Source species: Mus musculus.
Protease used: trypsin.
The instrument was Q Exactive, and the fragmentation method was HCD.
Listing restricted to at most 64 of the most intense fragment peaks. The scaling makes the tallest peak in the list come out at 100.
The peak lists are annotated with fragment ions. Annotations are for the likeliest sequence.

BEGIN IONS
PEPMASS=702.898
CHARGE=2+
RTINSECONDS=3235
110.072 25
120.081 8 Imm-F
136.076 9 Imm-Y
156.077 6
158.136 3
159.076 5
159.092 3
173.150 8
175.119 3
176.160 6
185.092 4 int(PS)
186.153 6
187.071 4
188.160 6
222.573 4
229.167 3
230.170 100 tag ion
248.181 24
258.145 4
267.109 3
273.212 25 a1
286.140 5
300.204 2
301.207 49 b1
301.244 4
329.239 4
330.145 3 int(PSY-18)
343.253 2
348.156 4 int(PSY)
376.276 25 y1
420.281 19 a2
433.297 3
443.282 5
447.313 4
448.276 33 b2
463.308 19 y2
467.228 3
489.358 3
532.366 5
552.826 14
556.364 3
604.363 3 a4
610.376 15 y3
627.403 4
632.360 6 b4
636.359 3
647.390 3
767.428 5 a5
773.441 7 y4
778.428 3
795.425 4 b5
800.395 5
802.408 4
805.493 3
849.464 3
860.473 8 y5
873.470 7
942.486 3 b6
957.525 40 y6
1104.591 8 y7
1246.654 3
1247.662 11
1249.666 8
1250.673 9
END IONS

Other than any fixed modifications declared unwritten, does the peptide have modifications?
Yes, it has a TMT 6/10/11-plex tag on the N-terminus and a TMT 6/10/11-plex tag on K8.

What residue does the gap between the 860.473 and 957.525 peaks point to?
Between the peaks lies a gap of 97.052, matching proline (P), for which the residue mass is 97.053.

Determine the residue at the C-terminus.
Lysine (K).

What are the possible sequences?
[+229.1629]-AFPSYFSK[+229.1629]
Estimated probability: 0.99
Could also be: none in contention

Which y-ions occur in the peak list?
y1, y2, y3, y4, y5, y6 and y7.